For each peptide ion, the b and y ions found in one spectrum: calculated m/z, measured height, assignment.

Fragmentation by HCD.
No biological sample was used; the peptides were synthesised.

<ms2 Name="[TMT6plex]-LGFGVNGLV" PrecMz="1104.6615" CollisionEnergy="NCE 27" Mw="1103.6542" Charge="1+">
<productMz>231.170 343.254 400.276 402.235 547.344 604.366 703.434 762.414 817.477 874.498 987.582</productMz>
<relInt>9 100 39 5 75 52 84 14 58 30 35</relInt>
<label>"y_2" "b_1" "b_2" "y_4" "b_3" "b_4" "b_5" "y_8" "b_6" "b_7" "b_8"</label>
</ms2>

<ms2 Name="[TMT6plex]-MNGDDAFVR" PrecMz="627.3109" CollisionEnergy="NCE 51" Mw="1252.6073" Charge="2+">
<productMz>175.119 274.187 361.211 421.256 475.254 492.293 532.275 607.320 647.302 762.329 779.368 833.366</productMz>
<relInt>100 12 26 4 16 38 11 11 31 99 1 7</relInt>
<label>"y_1" "y_2" "b_1" "y_3" "b_2" "y_4" "b_3" "y_5" "b_4" "b_5" "y_7" "b_6"</label>
</ms2>

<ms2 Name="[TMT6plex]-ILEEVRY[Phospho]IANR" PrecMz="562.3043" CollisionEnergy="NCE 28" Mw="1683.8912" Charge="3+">
<productMz>175.119 289.162 343.254 360.199 436.711 456.338 473.283 485.300 486.245 550.766 585.381 606.815 663.357 671.829 698.876 714.424 716.313 755.897</productMz>
<relInt>14 6 4 4 2 4 2 4 100 13 14 4 4 5 5 37 3 13</relInt>
<label>"y_1" "y_2" "b_1" "y_3" "y_6++" "b_2" "y_4" "b_6++" "y_7++" "y_8++" "b_3" "b_7++" "b_8++" "y_10++" "b_9++" "b_4" "y_5" "b_10++"</label>
</ms2>

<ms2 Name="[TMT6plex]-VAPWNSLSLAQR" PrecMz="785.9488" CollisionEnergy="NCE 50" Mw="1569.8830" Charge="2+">
<productMz>175.119 303.178 329.239 374.215 400.276 487.299 574.331 683.408 687.415 774.447 797.451 884.483 888.490 1074.569 1171.622</productMz>
<relInt>54 8 100 8 69 4 4 9 2 3 5 3 2 1 1</relInt>
<label>"y_1" "y_2" "b_1" "y_3" "b_2" "y_4" "y_5" "b_4" "y_6" "y_7" "b_5" "b_6" "y_8" "y_9" "y_10"</label>
</ms2>

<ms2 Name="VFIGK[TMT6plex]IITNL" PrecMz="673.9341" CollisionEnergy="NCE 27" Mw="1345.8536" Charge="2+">
<productMz>132.102 246.145 247.144 347.193 360.228 387.757 444.299 460.277 500.841 550.866 551.365 608.387 624.400 774.508 887.592 987.640 1000.676 1100.724 1101.723</productMz>
<relInt>8 50 100 82 17 33 79 29 52 85 68 25 22 42 65 73 97 49 53</relInt>
<label>"y_1" "y_2" "b_2" "y_3" "b_3" "b_5++" "b_6++" "y_4" "b_7++" "y_8++" "b_8++" "b_9++" "y_9++" "b_5" "b_6" "y_7" "b_7" "y_8" "b_8"</label>
</ms2>

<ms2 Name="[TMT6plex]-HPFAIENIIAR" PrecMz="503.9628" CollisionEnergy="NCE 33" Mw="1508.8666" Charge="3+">
<productMz>175.119 184.118 232.645 246.156 306.179 341.697 359.240 367.229 398.239 414.751 462.761 464.282 472.324 519.782 572.330 576.324 586.367 611.350 682.387 715.410 795.471 828.494 899.531 924.514 1038.557 1046.599</productMz>
<relInt>13 3 5 11 53 100 31 93 9 1 12 4 15 8 4 2 46 12 42 59 6 22 27 2 2 4</relInt>
<label>"y_1" "b_1++" "b_2++" "y_2" "b_3++" "b_4++" "y_3" "b_1" "b_5++" "y_7++" "b_6++" "b_2" "y_4" "b_7++" "y_10++" "b_8++" "y_5" "b_3" "b_4" "y_6" "b_5" "y_7" "y_8" "b_6" "b_7" "y_9"</label>
</ms2>

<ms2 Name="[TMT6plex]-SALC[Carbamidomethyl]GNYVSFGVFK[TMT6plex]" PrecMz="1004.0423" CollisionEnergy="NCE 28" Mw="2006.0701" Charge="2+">
<productMz>317.202 376.276 388.239 501.323 523.344 622.413 661.354 679.434 718.376 826.502 832.418 845.945 913.534 1012.603 1094.550 1175.666 1181.582 1289.709 1328.651 1346.731 1385.672 1484.740 1506.761 1631.809</productMz>
<relInt>42 100 63 86 98 14 39 54 12 28 30 1 71 29 40 10 11 4 6 9 3 6 5 1</relInt>
<label>"b_1" "y_1" "b_2" "b_3" "y_2" "y_3" "b_4" "y_4" "b_5" "y_5" "b_6" "y_13++" "y_6" "y_7" "b_8" "y_8" "b_9" "y_9" "b_10" "y_10" "b_11" "b_12" "y_11" "b_13"</label>
</ms2>

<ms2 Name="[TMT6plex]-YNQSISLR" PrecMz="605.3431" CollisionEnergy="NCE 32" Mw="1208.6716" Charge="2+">
<productMz>175.119 288.203 375.235 393.234 409.230 488.319 507.276 575.351 635.335 703.410 722.367 817.453 835.451 922.483 1035.567</productMz>
<relInt>100 8 9 25 9 7 12 13 23 9 46 47 51 63 31</relInt>
<label>"y_1" "y_2" "y_3" "b_1" "y_7++" "y_4" "b_2" "y_5" "b_3" "y_6" "b_4" "y_7" "b_5" "b_6" "b_7"</label>
</ms2>

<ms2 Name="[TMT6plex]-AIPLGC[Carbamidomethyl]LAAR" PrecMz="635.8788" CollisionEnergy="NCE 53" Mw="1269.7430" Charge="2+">
<productMz>175.119 246.156 301.207 317.193 414.291 430.277 511.344 590.308 624.428 647.329 681.450 760.413 841.480 857.466</productMz>
<relInt>39 5 100 5 64 4 3 1 6 4 7 1 2 3</relInt>
<label>"y_1" "y_2" "b_1" "y_3" "b_2" "y_4" "b_3" "y_5" "b_4" "y_6" "b_5" "y_7" "b_6" "y_8"</label>
</ms2>